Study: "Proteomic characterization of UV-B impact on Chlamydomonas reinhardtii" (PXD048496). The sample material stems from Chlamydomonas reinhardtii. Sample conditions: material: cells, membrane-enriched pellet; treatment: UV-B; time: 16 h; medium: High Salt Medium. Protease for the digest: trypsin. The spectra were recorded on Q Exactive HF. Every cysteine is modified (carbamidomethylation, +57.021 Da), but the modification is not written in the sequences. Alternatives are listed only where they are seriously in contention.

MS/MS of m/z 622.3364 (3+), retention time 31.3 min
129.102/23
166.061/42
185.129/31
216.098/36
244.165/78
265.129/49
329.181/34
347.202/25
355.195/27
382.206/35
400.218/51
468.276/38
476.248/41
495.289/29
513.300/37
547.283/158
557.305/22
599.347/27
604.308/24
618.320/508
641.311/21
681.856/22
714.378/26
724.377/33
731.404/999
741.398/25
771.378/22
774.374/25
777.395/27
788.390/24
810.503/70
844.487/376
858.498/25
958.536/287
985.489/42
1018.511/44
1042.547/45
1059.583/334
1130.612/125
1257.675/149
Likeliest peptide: [Formyl]-HVASGKPLAEFTGGAAVPK
How sure: possible
Identified fragments:
129.102/23 y1-H2O
166.061/42 b1
185.129/31 n/a
216.098/36 n/a
244.165/78 y2
265.129/49 b2
329.181/34 n/a
347.202/25 n/a
355.195/27 n/a
382.206/35 n/a
400.218/51 n/a
468.276/38 y5-NH3
476.248/41 n/a
495.289/29 n/a
513.300/37 n/a
547.283/158 n/a
557.305/22 n/a
599.347/27 y7
604.308/24 n/a
618.320/508 n/a
641.311/21 n/a
681.856/22 n/a
714.378/26 n/a
724.377/33 n/a
731.404/999 n/a
741.398/25 n/a
771.378/22 n/a
774.374/25 n/a
777.395/27 n/a
788.390/24 n/a
810.503/70 n/a
844.487/376 n/a
858.498/25 n/a
958.536/287 n/a
985.489/42 n/a
1018.511/44 b10
1042.547/45 n/a
1059.583/334 n/a
1130.612/125 n/a
1257.675/149 y13